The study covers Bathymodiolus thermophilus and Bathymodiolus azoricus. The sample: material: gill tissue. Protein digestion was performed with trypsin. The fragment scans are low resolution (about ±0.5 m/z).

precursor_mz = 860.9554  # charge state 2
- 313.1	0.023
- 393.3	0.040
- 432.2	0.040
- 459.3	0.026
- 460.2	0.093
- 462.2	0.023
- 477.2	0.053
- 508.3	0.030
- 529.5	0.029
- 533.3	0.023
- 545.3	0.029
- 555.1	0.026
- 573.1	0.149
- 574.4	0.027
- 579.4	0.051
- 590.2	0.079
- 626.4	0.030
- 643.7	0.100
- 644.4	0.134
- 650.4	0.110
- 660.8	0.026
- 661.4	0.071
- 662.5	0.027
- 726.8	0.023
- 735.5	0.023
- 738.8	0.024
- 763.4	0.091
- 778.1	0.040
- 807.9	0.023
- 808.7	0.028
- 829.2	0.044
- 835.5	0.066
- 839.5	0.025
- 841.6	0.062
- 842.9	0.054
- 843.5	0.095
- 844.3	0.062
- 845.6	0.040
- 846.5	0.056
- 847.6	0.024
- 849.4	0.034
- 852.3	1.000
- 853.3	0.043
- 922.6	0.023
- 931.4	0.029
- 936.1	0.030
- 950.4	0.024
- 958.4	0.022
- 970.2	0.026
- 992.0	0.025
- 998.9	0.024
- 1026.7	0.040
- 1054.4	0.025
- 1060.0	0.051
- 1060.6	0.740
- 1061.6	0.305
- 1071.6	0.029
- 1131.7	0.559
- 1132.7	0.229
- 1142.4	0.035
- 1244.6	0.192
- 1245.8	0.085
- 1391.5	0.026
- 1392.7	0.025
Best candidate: QSNFIAPSILAADFAR
Probability: 99%
Formula: C78H121N21O23; Calculated monoisotopic mass: 1719.8944 Da
Identified fragments:
b3-NH3: 313.1
y3: 393.3
b4-H2O: 459.3
b4-NH3: 460.2
b4: 477.2
y4: 508.3
b5-NH3: 573.1
y5: 579.4
b5: 590.2
b6-NH3: 644.4
y6: 650.4
b6: 661.4
b6 M+1: 662.5
y7: 763.4
b8: 845.6
parent-H2O++: 852.3
y10: 1060.6
y10 M+1: 1061.6
b10: 1071.6
y11: 1131.7
y11 M+1: 1132.7
y12: 1244.6
y12 M+1: 1245.8